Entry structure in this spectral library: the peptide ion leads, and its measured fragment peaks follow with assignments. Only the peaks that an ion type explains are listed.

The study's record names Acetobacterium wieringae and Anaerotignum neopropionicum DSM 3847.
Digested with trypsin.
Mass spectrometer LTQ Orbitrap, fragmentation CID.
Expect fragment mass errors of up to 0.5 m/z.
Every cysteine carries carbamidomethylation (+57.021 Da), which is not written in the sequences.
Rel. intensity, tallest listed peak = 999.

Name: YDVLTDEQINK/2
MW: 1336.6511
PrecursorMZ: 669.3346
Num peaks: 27
261.23 89 y2+
279.10 132 b2+
374.16 50 y3+
378.09 272 b3+
463.23 72 a4+
491.18 147 b4+
502.36 117 y4+
521.28 154 y9-H2O++
574.26 64 b5-H2O+
592.32 119 b5+
631.26 91 y5+
632.15 15 y5+ M+1
660.55 489 parent-H2O++
707.16 72 b6+
729.21 27 y6-NH3+
746.30 373 y6+
747.34 35 y6+ M+1
836.45 70 b7+
847.46 999 y7+
942.36 50 y8-H2O+
946.34 33 b8-H2O+
960.43 624 y8+
964.51 104 b8+
1059.39 343 y9+
1077.28 274 b9+
1191.32 116 b10+
1192.41 69 b10+ M+1
Assignment confidence: near certain